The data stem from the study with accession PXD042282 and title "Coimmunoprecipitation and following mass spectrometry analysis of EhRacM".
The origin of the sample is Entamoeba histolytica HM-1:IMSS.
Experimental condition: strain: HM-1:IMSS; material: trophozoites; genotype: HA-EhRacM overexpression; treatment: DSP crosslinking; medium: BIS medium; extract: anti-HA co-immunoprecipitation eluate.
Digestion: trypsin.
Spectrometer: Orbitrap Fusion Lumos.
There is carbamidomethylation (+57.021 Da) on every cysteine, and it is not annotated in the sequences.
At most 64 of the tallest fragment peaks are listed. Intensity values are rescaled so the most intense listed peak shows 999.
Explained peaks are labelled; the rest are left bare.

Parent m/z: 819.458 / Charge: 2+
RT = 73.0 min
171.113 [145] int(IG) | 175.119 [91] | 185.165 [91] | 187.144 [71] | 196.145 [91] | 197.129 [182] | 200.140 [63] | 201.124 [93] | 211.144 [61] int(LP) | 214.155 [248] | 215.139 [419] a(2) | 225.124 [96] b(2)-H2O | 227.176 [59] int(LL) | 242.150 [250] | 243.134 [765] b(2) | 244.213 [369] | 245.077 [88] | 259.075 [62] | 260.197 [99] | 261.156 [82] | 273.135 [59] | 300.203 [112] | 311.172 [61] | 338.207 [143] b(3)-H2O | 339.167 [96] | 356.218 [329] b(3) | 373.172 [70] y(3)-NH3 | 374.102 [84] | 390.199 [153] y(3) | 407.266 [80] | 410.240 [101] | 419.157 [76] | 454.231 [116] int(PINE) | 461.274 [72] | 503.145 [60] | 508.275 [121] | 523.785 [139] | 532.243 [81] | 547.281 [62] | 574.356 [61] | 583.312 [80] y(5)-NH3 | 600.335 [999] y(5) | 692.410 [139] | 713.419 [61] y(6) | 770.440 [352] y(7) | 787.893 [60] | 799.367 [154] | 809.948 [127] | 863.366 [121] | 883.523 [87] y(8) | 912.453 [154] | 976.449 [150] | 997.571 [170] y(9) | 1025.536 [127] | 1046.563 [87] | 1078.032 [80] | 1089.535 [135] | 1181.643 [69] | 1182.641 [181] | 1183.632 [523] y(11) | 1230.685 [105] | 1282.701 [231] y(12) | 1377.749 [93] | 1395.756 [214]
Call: ELLVGENIGLPINEK 99%
Formula: C73H124N18O24; Calculated mass: 1636.9036 Da; Taxon: Entamoeba histolytica; Precursor neutral mass: 1636.901 Da